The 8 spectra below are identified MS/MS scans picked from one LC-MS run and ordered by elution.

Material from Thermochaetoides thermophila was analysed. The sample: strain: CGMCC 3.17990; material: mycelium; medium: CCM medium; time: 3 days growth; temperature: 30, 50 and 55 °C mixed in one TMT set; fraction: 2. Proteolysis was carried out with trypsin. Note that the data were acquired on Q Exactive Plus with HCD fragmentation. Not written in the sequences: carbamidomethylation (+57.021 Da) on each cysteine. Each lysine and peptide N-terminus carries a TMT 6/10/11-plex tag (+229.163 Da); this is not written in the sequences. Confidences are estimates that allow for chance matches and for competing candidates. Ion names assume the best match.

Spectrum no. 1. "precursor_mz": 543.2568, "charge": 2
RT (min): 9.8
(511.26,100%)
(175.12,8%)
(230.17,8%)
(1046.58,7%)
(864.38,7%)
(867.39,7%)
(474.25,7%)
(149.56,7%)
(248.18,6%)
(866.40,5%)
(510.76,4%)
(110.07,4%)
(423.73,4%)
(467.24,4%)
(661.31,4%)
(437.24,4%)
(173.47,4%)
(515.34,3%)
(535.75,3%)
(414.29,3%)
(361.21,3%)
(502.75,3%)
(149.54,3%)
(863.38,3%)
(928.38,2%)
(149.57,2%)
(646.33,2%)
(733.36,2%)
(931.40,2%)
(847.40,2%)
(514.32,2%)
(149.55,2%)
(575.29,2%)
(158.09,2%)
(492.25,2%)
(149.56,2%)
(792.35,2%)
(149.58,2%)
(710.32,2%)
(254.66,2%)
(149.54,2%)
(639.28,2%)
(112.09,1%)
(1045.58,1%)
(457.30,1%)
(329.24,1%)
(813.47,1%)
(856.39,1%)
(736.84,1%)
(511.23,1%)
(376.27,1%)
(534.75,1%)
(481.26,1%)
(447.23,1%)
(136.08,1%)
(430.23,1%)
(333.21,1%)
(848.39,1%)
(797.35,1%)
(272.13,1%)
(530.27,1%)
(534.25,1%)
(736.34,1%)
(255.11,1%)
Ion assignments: precursor-CH4SO++ (511.26), y1+ (175.12), intact tag (230.17), y6-CH4SO+ (661.31), b1+ (361.21), b4-CH4SO+ (646.33), b5-CH4SO+ (733.36), b6-CH4SO+ (847.40), b3-CH4SO+ (575.29), y1-NH3+ (158.09), b2+ (492.25), b4+ (710.32), b3+ (639.28), R-NH3 immonium (112.09), precursor-H2O++ 13C (534.75), y4+ (447.23), a1+ (333.21), b5+ (797.35), y2-NH3+ (272.13), y5-CH4SO+ (530.27), precursor-H2O++ (534.25)
Putative peptide: MMM(+15.99)ASNR, probability 85%
Calculated monoisotopic mass: 1084.5030 Da
Error: -3.7 ppm
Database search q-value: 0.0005
Precursor neutral mass: 1084.499 Da
Order not shown by the fragments: none

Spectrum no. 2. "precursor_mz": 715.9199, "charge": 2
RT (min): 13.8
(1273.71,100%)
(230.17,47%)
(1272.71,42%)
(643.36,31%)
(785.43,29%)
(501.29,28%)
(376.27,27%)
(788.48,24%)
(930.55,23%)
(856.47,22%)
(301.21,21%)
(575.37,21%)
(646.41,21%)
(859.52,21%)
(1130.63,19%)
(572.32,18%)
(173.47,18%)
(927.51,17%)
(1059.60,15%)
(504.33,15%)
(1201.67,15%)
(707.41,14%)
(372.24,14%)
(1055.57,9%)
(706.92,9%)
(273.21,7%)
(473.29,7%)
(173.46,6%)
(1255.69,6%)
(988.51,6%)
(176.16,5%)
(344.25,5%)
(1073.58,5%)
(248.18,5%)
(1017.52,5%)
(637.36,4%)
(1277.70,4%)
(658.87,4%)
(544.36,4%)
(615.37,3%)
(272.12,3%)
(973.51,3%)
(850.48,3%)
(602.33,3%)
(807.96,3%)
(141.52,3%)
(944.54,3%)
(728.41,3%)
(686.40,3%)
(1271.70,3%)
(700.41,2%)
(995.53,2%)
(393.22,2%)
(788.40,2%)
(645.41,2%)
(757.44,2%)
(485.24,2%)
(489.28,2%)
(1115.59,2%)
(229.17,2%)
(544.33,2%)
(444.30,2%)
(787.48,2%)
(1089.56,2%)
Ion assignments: intact tag (230.17), b5+ (643.36), b7+ (785.43), b3+ (501.29), y1+ (376.27), y6+ (788.48), y8+ (930.55), b8+ (856.47), b1+ (301.21), y3+ (575.37), y4+ (646.41), y7+ (859.52), y10+ (1130.63), b4+ (572.32), b9+ (927.51), y9+ (1059.60), y2+ (504.33), precursor-NH3++ (707.41), b2+ (372.24), b10+ (1055.57), precursor-H2O++ (706.92), a1+ (273.21), a3+ (473.29), a2+ (344.25), a5+ (615.37), internal AEA (272.12), y5-NH3+ (700.41), a7+ (757.44), a4+ (544.33)
Putative peptide: AAEAAAAAAQK, probability 99%
Calculated monoisotopic mass: 1429.8295 Da
Error: -3.0 ppm
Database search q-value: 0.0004
Precursor neutral mass: 1429.825 Da
Order not shown by the fragments: none

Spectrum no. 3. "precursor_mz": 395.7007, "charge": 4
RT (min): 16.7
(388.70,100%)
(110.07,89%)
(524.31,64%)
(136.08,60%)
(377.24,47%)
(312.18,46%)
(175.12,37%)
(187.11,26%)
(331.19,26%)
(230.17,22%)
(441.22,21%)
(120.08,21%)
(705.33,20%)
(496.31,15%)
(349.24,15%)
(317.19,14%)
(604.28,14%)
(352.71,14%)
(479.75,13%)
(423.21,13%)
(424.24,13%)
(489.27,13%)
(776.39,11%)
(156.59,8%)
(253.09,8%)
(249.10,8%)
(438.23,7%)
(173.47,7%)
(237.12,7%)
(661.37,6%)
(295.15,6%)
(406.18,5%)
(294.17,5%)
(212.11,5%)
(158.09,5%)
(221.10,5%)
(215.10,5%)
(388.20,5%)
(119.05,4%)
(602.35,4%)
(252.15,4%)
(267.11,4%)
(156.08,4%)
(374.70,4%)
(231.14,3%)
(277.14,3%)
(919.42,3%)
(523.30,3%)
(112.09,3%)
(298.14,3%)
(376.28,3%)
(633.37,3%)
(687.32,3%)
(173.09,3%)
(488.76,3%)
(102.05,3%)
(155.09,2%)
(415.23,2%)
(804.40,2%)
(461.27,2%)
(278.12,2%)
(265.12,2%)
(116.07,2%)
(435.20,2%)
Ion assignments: b4++ (388.70), H immonium (110.07), b2+ (524.31), Y immonium (136.08), b1+ (377.24), y2+ (312.18), y1+ (175.12), internal DV-CO (187.11), b3++ (331.19), intact tag (230.17), y3+ (441.22), F immonium (120.08), y5+ (705.33), a2+ (496.31), a1+ (349.24), y4+ (604.28), b6-H2O++ (479.75), y3-H2O+ (423.21), b4+ (776.39), y2++ (156.59), internal HD (253.09), internal EH-H2O (249.10), b5++ (438.23), internal TY-CO (237.12), b3+ (661.37), y2-NH3+ (295.15), y2-H2O+ (294.17), y3-H2O++ (212.11), y1-NH3+ (158.09), internal DV (215.10), internal EH (267.11), y7+ (919.42), R-NH3 immonium (112.09), a3+ (633.37), y5-H2O+ (687.32), b6++ (488.76), E immonium (102.05), y6+ (804.40), internal TY (265.12)
Putative peptide: FFHDVTYEHR, probability 99%
Calculated monoisotopic mass: 1578.7782 Da
Error: -2.9 ppm
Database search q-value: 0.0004
Precursor neutral mass: 1578.774 Da
Order not shown by the fragments: none

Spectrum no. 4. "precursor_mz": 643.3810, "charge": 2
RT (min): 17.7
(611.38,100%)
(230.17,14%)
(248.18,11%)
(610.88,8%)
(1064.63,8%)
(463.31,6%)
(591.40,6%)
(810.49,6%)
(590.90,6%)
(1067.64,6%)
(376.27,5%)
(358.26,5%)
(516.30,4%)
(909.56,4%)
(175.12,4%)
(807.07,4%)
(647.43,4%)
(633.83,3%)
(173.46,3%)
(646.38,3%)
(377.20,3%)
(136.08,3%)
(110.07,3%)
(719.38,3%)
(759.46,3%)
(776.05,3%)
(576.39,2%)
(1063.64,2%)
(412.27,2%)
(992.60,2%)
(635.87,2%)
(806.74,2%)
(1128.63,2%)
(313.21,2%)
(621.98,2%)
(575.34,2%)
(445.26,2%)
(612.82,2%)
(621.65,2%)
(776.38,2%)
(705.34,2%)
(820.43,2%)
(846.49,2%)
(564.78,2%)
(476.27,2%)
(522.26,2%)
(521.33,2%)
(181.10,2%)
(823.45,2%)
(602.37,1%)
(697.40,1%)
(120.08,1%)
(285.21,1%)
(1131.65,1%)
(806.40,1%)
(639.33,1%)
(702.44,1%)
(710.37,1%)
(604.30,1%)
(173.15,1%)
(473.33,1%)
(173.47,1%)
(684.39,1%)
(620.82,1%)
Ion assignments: precursor-CH4SO++ (611.38), intact tag (230.17), y2+ (463.31), y5+ (810.49), y1+ (376.27), y1-H2O+ (358.26), y6+ (909.56), y4+ (647.43), b4-CH4SO+ (646.38), b1+ (377.20), Y immonium (136.08), b5-CH4SO+ (759.46), y3+ (576.39), b2-CH4SO+ (412.27), b3-CH4SO+ (575.34), b6-CH4SO+ (846.49), b2+ (476.27), b5+ (823.45), b3+ (639.33), b4+ (710.37)
Putative peptide: M(+15.99)VYAISK, probability 90%
Calculated monoisotopic mass: 1284.7517 Da
Error: -3.3 ppm
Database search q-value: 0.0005
Precursor neutral mass: 1284.747 Da
Order not shown by the fragments: none

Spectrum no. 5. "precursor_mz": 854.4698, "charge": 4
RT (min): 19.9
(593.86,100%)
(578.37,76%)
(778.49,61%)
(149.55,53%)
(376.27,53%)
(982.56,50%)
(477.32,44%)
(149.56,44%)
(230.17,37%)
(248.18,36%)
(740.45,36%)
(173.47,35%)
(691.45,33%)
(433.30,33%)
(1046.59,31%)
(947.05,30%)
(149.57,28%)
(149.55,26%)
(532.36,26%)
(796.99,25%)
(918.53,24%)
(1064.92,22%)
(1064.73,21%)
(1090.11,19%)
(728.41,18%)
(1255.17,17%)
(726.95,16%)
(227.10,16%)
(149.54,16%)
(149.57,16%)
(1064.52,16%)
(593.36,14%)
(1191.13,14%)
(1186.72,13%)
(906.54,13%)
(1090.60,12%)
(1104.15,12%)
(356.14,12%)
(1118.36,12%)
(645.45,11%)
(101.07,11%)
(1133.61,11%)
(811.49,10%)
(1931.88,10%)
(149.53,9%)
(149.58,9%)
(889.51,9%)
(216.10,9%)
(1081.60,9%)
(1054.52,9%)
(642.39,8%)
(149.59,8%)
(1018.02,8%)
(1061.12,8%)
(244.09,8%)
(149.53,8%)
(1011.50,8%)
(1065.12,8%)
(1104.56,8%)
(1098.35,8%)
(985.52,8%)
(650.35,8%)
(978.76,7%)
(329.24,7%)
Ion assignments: b7++ (593.86), y3+ (578.37), y5+ (778.49), y1+ (376.27), b15++ (982.56), y2+ (477.32), intact tag (230.17), b10++ (740.45), y4+ (691.45), b16++ (1046.59), b14++ (947.05), b11++ (796.99), b13++ (918.53), b17++ (1090.11), b5+ (728.41), b20++ (1255.17), b19++ (1191.13), b7+ (1186.72), y6+ (906.54), Q immonium (101.07), b18++ (1133.61), y6-NH3+ (889.51), internal QS (216.10), b17-NH3++ (1081.60), b8++ (642.39), y17++ (1018.02), internal NE (244.09), internal PPVLNE (650.35), b1+ (329.24)
Putative peptide: VVNADTKPPVLNEGAQSSDQQSLTTK, probability 99%
Calculated monoisotopic mass: 3413.8611 Da
Error: -3.2 ppm
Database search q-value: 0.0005
Precursor neutral mass: 3413.850 Da
Order not shown by the fragments: V2-D5, T6-K7, N12-E13

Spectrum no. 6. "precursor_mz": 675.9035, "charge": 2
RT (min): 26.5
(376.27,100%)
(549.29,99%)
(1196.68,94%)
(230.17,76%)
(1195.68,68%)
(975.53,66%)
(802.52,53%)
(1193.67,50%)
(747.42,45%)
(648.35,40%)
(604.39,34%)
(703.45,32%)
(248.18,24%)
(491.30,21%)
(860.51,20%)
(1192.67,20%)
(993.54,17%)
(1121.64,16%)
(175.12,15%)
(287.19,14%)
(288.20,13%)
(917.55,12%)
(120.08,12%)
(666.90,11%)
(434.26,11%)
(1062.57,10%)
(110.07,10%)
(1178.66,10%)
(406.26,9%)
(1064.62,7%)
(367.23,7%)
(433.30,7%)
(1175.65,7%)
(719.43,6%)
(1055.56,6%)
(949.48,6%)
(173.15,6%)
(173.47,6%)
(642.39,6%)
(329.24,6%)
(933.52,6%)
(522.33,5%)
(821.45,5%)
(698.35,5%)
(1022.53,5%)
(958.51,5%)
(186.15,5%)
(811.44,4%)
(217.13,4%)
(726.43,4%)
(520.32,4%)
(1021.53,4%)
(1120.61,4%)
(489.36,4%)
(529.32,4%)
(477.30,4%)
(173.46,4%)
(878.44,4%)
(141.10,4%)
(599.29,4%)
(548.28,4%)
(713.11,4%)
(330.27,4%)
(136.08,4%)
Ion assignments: y1+ (376.27), b3+ (549.29), intact tag (230.17), b7+ (975.53), y5+ (802.52), b5+ (747.42), b4+ (648.35), y3+ (604.39), y4+ (703.45), y2+ (491.30), b6+ (860.51), b1+ (287.19), y6+ (917.55), F immonium (120.08), precursor-H2O++ (666.90), b2+ (434.26), a2+ (406.26), y7+ (1064.62), a5+ (719.43)
Putative peptide: GFDVVLDK, probability 99%
Calculated monoisotopic mass: 1349.7960 Da
Error: -2.7 ppm
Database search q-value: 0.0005
Precursor neutral mass: 1349.792 Da
Order not shown by the fragments: none

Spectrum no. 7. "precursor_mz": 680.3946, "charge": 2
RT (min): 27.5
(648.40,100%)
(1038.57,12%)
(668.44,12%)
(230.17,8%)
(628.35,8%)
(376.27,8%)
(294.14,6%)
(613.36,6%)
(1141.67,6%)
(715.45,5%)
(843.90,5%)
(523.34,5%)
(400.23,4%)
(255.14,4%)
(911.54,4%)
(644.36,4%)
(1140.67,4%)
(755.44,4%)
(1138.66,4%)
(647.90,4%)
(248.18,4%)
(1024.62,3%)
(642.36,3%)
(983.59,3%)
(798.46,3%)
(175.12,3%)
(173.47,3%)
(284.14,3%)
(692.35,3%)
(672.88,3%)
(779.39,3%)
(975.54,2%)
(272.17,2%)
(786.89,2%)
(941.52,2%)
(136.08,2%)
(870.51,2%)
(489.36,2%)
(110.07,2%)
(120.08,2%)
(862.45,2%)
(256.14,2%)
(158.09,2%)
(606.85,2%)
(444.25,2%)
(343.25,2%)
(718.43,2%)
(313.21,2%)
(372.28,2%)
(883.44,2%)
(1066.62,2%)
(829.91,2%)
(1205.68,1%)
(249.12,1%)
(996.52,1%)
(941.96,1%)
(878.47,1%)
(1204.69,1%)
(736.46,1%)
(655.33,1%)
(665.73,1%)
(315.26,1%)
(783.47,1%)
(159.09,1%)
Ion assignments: precursor-CH4SO++ (648.40), y6+ (668.44), intact tag (230.17), b4-CH4SO+ (628.35), y2-NH3+ (255.14), b7-CH4SO+ (911.54), b8-CH4SO+ (1024.62), y9+ (983.59), b6-CH4SO+ (798.46), y1+ (175.12), b4+ (692.35), b7+ (975.54), y2+ (272.17), y8+ (870.51), b6+ (862.45), y1-NH3+ (158.09), y7+ (783.47)
Putative peptide: M(+15.99)LSDLGLLPR, probability 90%
Calculated monoisotopic mass: 1358.7795 Da
Error: -3.5 ppm
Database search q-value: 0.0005
Precursor neutral mass: 1358.775 Da
Order not shown by the fragments: L5-G6

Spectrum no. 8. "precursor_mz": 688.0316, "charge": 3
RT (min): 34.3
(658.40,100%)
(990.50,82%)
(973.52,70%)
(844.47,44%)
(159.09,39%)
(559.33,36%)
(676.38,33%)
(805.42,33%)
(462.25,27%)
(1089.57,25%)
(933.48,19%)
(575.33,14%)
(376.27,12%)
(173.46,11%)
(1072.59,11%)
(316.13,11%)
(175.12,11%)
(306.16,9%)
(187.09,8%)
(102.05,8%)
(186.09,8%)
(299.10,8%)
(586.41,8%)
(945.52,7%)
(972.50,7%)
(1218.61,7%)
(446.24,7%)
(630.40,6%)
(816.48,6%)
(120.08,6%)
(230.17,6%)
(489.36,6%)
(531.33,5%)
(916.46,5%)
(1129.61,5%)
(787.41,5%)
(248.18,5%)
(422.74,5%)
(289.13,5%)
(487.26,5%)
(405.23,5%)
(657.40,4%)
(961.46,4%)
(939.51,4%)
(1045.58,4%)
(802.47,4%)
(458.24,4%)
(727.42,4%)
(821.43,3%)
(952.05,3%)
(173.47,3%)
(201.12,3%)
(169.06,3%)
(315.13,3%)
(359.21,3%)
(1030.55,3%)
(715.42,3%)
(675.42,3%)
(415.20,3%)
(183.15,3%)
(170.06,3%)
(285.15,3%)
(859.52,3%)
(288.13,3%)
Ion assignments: b4+ (658.40), y9+ (990.50), b6+ (973.52), b5+ (844.47), W immonium (159.09), b3+ (559.33), y6+ (676.38), y7+ (805.42), y4+ (462.25), y10+ (1089.57), y8+ (933.48), y5+ (575.33), b7+ (1072.59), internal WE (316.13), y1+ (175.12), y2+ (306.16), E immonium (102.05), internal GQ (186.09), a6+ (945.52), y9-H2O+ (972.50), y11+ (1218.61), b2+ (446.24), a4+ (630.40), a5+ (816.48), intact tag (230.17), a3+ (531.33), y8-NH3+ (916.46), b8+ (1129.61), y7-H2O+ (787.41), y2-NH3+ (289.13), y3+ (405.23), y8-H2O++ (458.24), internal SL (201.12), internal GQE (315.13), b1+ (359.21), internal VWE (415.20), internal VGQ (285.15), internal WE-CO (288.13)
Putative peptide: ESLVWEVGQETLGVMR, probability 99%
Calculated monoisotopic mass: 2061.0768 Da
Error: -1.8 ppm
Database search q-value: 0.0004
Precursor neutral mass: 2061.073 Da
Order not shown by the fragments: none